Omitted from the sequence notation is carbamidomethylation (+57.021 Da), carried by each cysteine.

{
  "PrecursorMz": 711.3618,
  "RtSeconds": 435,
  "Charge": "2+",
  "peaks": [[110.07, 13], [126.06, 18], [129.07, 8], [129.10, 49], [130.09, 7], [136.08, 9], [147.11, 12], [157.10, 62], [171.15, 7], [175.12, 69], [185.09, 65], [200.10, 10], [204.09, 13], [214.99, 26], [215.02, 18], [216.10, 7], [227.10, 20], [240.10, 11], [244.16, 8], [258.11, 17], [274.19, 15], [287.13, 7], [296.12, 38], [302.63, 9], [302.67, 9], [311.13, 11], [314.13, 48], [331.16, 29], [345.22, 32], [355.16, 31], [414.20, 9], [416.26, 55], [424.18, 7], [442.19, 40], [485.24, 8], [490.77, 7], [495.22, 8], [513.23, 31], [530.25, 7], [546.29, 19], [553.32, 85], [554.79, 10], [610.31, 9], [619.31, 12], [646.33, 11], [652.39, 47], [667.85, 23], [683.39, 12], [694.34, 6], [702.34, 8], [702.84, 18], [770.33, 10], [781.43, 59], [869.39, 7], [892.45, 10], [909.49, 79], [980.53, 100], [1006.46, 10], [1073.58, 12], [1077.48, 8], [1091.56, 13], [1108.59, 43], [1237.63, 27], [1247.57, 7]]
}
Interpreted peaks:
| m/z | ion |
|---|---|
| 980.53 | y9 |
| 553.32 | y5 |
| 909.49 | y8 |
| 175.12 | y1 |
| 185.09 | b2 |
| 157.10 | a2 |
| 781.43 | y7 |
| 416.26 | y4 |
| 314.13 | b3 |
| 652.39 | y6 |
| 1108.59 | y10 |
| 442.19 | b4 |
| 296.12 | b3-H2O |
| 345.22 | y3 |
| 355.16 | int. PEQ |
| 513.23 | b5 |
| 1237.63 | y11 |
| 667.85 | y12++ |
| 227.10 | int. PE |
| 546.29 | y10-NH3++ |
| 702.84 | precursor-NH3++ |
| 258.11 | int. EQ |
| 274.19 | y2 |
| 1091.56 | y10-NH3 |
| 110.07 | imm(H) |
| 240.10 | int. EQ-H2O |
| 554.79 | y10++ |
| 1006.46 | b9 |
| 200.10 | int. QA |
| 770.33 | b7 |
| 610.31 | y11-H2O++ |
| 414.20 | a4 |
| 495.22 | b5-H2O |
| 485.24 | a5 |
| 424.18 | b4-H2O |
| 869.39 | b8 |
| 490.77 | y9++ |
Rank 1: SPEQAQEVHAAVR
ID confidence: high, 99%
Mods: none
Molecular formula: C59H96N20O21
Source protein: Triosephosphate isomerase (LOC100829343, I1IS83)
Protein positions: 224-236
Neutral mass: 1420.709 Da
Order not shown by the fragments: none

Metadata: The sample under study is from Brachypodium distachyon. Sample details: material: leaf; health: healthy; extract: co-immunoprecipitation eluate, in-gel trypsin digest. Protein digestion was performed with trypsin. Acquisition: HCD on Q Exactive HF.